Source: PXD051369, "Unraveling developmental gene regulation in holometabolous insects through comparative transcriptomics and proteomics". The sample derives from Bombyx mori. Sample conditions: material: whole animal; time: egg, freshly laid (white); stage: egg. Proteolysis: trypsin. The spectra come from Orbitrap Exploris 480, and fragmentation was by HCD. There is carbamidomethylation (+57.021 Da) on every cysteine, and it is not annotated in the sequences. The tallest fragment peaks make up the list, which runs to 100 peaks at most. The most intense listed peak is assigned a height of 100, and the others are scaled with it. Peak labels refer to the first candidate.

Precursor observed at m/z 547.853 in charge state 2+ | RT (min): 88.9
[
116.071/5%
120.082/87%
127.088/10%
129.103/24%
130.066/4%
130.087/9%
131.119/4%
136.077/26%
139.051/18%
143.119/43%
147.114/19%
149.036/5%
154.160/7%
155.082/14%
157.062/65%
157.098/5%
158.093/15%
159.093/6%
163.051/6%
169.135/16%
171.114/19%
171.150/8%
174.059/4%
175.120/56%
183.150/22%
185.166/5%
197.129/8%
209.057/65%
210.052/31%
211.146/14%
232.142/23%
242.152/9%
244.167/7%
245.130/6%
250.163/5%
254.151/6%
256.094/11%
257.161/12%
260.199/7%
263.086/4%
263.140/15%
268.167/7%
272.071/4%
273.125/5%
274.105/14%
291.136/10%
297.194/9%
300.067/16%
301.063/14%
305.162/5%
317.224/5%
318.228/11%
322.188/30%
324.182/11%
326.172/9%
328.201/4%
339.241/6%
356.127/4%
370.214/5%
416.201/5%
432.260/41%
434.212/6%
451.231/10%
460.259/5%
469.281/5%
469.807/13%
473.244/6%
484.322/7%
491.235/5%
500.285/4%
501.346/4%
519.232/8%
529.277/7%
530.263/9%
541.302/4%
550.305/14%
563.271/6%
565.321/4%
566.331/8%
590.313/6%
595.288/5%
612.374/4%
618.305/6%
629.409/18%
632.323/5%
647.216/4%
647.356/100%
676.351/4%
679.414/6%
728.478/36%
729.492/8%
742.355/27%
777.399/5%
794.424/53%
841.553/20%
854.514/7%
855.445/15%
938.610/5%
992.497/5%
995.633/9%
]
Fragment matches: [(129.103, "a2"), (130.087, "y1-NH3"), (147.114, "y1"), (157.098, "b2"), (254.151, "b3"), (260.199, "y2"), (469.807, "y8++"), (484.322, "y4-NH3"), (501.346, "y4"), (612.374, "y5-NH3"), (629.409, "y5"), (728.478, "y6"), (841.553, "y7"), (938.610, "y8"), (995.633, "y9")]
Peptide candidates: {"VGPLVQQILK": 0.90}
Chemical formula: C51H91N13O13
Calculated monoisotopic mass: 1093.6859 Da
Intensity explained: 13%
Bonds covered: 8 of 9
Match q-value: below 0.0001
Order taken from the database: Q7-I8